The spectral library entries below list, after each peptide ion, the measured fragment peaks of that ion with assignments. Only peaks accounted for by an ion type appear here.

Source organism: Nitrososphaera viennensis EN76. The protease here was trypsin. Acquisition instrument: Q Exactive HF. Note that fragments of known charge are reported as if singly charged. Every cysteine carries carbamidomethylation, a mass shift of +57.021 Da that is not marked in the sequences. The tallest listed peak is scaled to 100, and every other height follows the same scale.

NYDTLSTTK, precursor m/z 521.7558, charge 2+
74.061 7 "T immonium";
84.081 19 "K-NH3 immonium";
86.097 22 "L/I immonium";
87.056 17 "a1+";
88.040 45 "D immonium";
129.102 21 "y1-H2O+";
130.086 9 "y1-NH3+";
136.076 50 "Y immonium";
147.113 17 "y1+";
248.160 15 "y2+";
250.118 100 "a2+";
278.113 14 "b2+";
349.207 13 "y3+";
436.240 37 "y4+";
549.323 19 "y5+";
650.371 41 "y6+";
747.386 12 "y7-H2O+";
765.398 83 "y7+";
928.461 11 "y8+"
Assignment confidence: 99%

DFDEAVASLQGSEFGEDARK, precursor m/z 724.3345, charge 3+
235.107 100 "a2+";
242.150 13 "internal-AVA";
263.103 24 "b2+";
316.114 15 "internal-DEA";
374.250 23 "y3+";
378.129 10 "b3+";
489.276 10 "y4+";
578.207 9 "b5+";
612.285 12 "y11++";
675.342 18 "y6+";
797.396 13 "y15++";
822.407 14 "y7+";
832.908 10 "y16++";
897.430 13 "y17++";
951.453 10 "y8+";
1095.503 67 "y10+";
1223.561 34 "y11+";
1423.676 36 "y13+";
1494.718 48 "y14+"
Assignment confidence: 99%

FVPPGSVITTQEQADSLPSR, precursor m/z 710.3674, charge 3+
175.119 14 "y1+";
185.092 4 "internal-PS";
219.149 42 "a2+";
230.113 11 "internal-TQ";
240.098 16 "internal-QE-H2O";
247.144 17 "b2+";
252.133 4 "internal-PPG";
258.108 17 "internal-QE";
313.150 4 "internal-TTQ-H2O";
331.162 4 "internal-TTQ";
342.176 15 "y3-NH3+";
359.203 100 "y3+";
428.219 9 "y8-H2O++";
438.234 27 "internal-PPGSV";
460.205 5 "internal-TTQE";
472.286 20 "y4+";
487.214 4 "internal-TQEQ";
551.319 54 "internal-PPGSVI";
559.319 66 "y5+";
674.347 96 "y6+";
745.383 88 "y7+";
797.455 7 "b8+";
855.427 5 "y8-H2O+";
856.417 11 "y8-NH3+";
873.441 50 "y8+";
1002.483 43 "y9+";
1113.513 5 "y10-NH3+";
1130.533 9 "y10+";
1332.641 12 "y12+";
1445.723 7 "y13+";
1865.925 12 "y18-NH3+";
1882.949 80 "y18+"
Assignment confidence: 99%

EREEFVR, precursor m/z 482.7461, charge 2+
72.081 49 "V immonium";
84.045 1 "E-H2O immonium";
102.055 3 "a1+";
112.087 2 "R-NH3 immonium";
120.081 2 "F immonium";
158.092 3 "y1-NH3+";
175.119 10 "y1+";
269.124 1 "b2-NH3+";
274.186 1 "y2+";
418.225 10 "y6++";
421.254 3 "y3+";
473.740 13 "p-H2O++";
544.234 3 "b4+";
550.299 3 "y4+";
661.328 1 "y5-H2O+";
679.340 6 "y5+";
691.303 5 "b5+";
762.375 3 "a6+";
790.371 4 "b6+";
818.412 2 "y6-NH3+";
964.483 100 "p+"
Assignment confidence: 99%

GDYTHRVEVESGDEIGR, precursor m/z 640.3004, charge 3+
136.076 68 "Y immonium";
171.113 8 "internal-IG";
173.056 7 "b2+";
175.119 12 "y1+";
232.141 10 "y2+";
237.124 4 "internal-YT-CO";
265.118 5 "internal-YT";
336.119 8 "b3+";
345.226 19 "y3+";
367.178 4 "y7++";
474.267 28 "y4+";
522.280 4 "internal-HRVE";
528.597 5 "y14+++";
589.295 16 "y5+";
637.295 6 "b11++";
646.316 42 "y6+";
730.329 21 "b6+";
732.864 5 "y13-H2O++";
733.348 85 "y7+";
801.400 12 "a7+";
829.396 10 "b7+";
844.377 11 "b15++";
862.391 54 "y8+";
930.443 10 "a8+";
940.426 7 "b8-H2O+";
958.438 95 "b8+";
961.457 29 "y9+";
1029.513 12 "a9+";
1057.510 29 "b9+";
1090.501 9 "y10+";
1158.560 6 "a10+";
1186.550 25 "b10+";
1189.568 7 "y11+";
1328.651 4 "y12-NH3+";
1345.671 45 "y12+";
1445.627 7 "b13+";
1482.732 99 "y13+";
1565.770 12 "y14-H2O+";
1583.779 100 "y14+";
1746.845 50 "y15+";
1861.869 8 "y16+"
Assignment confidence: 99%